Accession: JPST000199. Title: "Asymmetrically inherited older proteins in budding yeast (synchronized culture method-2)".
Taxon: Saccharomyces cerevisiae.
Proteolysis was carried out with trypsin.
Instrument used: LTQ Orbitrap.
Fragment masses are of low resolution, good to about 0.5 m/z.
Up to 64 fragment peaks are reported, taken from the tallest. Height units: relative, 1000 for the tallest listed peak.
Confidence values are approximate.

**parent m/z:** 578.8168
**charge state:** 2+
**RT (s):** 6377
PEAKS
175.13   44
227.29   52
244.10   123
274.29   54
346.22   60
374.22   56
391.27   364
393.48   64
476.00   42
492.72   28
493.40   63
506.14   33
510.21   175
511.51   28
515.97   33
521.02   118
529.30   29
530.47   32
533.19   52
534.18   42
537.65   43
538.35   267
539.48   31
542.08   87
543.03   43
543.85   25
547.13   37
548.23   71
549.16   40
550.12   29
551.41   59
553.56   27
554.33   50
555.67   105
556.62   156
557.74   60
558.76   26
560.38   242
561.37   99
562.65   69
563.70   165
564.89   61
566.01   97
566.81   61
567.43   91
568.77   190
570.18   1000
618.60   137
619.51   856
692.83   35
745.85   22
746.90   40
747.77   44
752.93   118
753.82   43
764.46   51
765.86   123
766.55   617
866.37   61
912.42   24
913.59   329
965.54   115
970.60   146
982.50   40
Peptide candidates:
- WGFFPELVR[Label:13C(6)]: 0.99
Mods: a heavy SILAC label on R9
Explained intensity: 51%
Bonds covered: 5 of 8
Protein's organism: Saccharomyces cerevisiae
Observed mass: 1155.619 Da
Ions assigned: 244.10 [b(2)], 391.27 [b(3)], 393.48 [y(3)], 538.35 [b(4)], 539.48 [b(4) isotope], 570.18 [precursor-H2O 2+], 619.51 [y(5)], 764.46 [b(6)], 766.55 [y(6)], 913.59 [y(7)], 970.60 [y(8)]